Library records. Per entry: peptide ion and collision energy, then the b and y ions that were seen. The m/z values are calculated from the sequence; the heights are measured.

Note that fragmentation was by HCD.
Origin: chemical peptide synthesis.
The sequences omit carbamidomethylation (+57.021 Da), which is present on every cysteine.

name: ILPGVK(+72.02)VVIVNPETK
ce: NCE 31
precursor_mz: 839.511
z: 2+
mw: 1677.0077
mz_values: [1451.847, 1354.794, 1301.819, 1198.704, 998.588, 899.520, 878.571, 800.451, 782.969, 779.503, 766.458, 726.427, 687.367, 680.434, 599.856, 588.299, 480.318, 474.256, 377.203, 324.228, 248.160, 227.175, 147.113]
intensity_values: [51, 52, 13, 157, 269, 282, 13, 346, 21, 33, 16, 1000, 243, 9, 40, 301, 27, 399, 28, 8, 266, 170, 322]
assignment: ["y13", "y12", "b12", "y10", "y9", "y8", "b8", "y7", "y14^2", "b7", "b14^2", "y13^2", "y6", "b6", "y10^2", "y5", "b5", "y4", "y3", "b3", "y2", "b2", "y1"]

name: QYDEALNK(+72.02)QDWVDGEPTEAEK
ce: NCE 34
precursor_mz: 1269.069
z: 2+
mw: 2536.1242
mz_values: [1375.601, 1260.574, 1074.495, 975.427, 860.400, 674.336, 607.236, 476.235, 347.193, 292.129, 147.113]
intensity_values: [122, 236, 136, 327, 364, 1000, 128, 134, 298, 100, 50]
assignment: ["y12", "y11", "y10", "y9", "y8", "y6", "b5", "y4", "y3", "b2", "y1"]

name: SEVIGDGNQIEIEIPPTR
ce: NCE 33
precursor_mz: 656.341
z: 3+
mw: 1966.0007
mz_values: [1142.532, 1067.609, 954.525, 900.406, 825.483, 712.399, 583.356, 470.272, 429.234, 373.219, 316.150, 292.182, 235.640, 217.082, 175.119]
intensity_values: [91, 110, 377, 131, 237, 282, 295, 1000, 103, 85, 400, 47, 139, 457, 141]
assignment: ["b11", "y9", "y8", "b9", "y7", "y6", "y5", "y4", "b4", "y3", "b3", "y5^2", "y4^2", "b2", "y1"]

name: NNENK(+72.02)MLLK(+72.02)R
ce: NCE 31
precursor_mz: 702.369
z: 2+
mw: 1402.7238
mz_values: [1289.688, 1175.645, 1046.603, 1029.503, 932.560, 916.419, 732.444, 672.295, 615.313, 601.403, 488.319, 472.179, 466.784, 375.235, 358.136, 229.093, 175.119]
intensity_values: [70, 505, 486, 57, 346, 20, 984, 329, 119, 699, 853, 146, 74, 703, 379, 709, 1000]
assignment: ["y9", "y8", "y7", "b8", "y6", "b7", "y5", "b5", "b9^2", "y4", "y3", "b4", "y6^2", "y2", "b3", "b2", "y1"]

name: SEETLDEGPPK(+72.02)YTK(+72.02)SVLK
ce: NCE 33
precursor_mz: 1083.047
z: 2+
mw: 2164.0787
mz_values: [1718.921, 1605.837, 1490.810, 1361.767, 1304.746, 1207.693, 1110.641, 910.524, 747.461, 675.283, 652.877, 646.413, 604.350, 447.172, 446.297, 359.265, 346.124, 260.197, 217.082, 147.113]
intensity_values: [38, 259, 160, 655, 1000, 389, 82, 386, 431, 30, 308, 269, 66, 253, 259, 64, 351, 192, 808, 157]
assignment: ["y14", "y13", "y12", "y11", "y10", "y9", "y8", "y7", "y6", "b6", "y10^2", "y5", "y9^2", "b4", "y4", "y3", "b3", "y2", "b2", "y1"]

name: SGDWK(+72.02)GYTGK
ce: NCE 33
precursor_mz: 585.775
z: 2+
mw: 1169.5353
mz_values: [1083.510, 1026.489, 967.416, 911.462, 866.368, 725.383, 703.305, 646.283, 525.267, 513.748, 468.245, 456.235, 446.167, 363.195, 305.182, 260.088, 204.134, 147.113, 145.061]
intensity_values: [56, 129, 5, 248, 9, 725, 19, 44, 1000, 7, 140, 111, 67, 19, 437, 248, 312, 102, 228]
assignment: ["y9", "y8", "b8", "y7", "b7", "y6", "b6", "b5", "y5", "y8^2", "y4", "y7^2", "b4", "y6^2", "y3", "b3", "y2", "y1", "b2"]

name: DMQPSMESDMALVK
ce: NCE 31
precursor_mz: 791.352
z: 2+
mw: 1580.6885
mz_values: [1336.522, 1335.628, 1207.570, 1110.517, 1023.485, 892.444, 763.402, 676.370, 668.318, 604.289, 561.343, 559.218, 472.186, 430.302, 382.205, 375.133, 359.265, 247.075, 246.181, 147.113]
intensity_values: [4, 55, 1000, 115, 192, 326, 255, 70, 6, 240, 144, 69, 3, 124, 38, 286, 67, 580, 98, 471]
assignment: ["b12", "y12", "y11", "y10", "y9", "y8", "y7", "y6", "y12^2", "y11^2", "y5", "b5", "b4", "y4", "y7^2", "b3", "y3", "b2", "y2", "y1"]

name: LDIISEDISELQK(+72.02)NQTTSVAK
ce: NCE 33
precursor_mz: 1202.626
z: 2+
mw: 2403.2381
mz_values: [1949.966, 1733.892, 1505.781, 1418.749, 1289.706, 1176.622, 1048.563, 848.447, 786.388, 671.361, 606.346, 542.318, 505.298, 455.286, 404.250, 342.202, 317.218, 229.118, 218.150, 147.113]
intensity_values: [95, 107, 519, 195, 222, 349, 377, 420, 223, 114, 310, 113, 161, 117, 277, 1000, 114, 422, 215, 142]
assignment: ["y17", "y15", "y13", "y12", "y11", "y10", "y9", "y8", "b7", "b6", "y6", "b5", "y5", "b4", "y4", "b3", "y3", "b2", "y2", "y1"]

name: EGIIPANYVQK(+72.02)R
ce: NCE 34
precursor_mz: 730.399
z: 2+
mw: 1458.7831
mz_values: [1160.642, 1047.558, 950.505, 879.468, 765.425, 602.362, 581.329, 580.825, 524.283, 503.294, 413.239, 375.235, 300.155, 187.071, 175.119]
intensity_values: [48, 1000, 98, 108, 56, 59, 15, 19, 125, 44, 10, 20, 271, 170, 84]
assignment: ["y9", "y8", "y7", "y6", "y5", "y4", "b6", "y9^2", "y8^2", "y3", "b4", "y2", "b3", "b2", "y1"]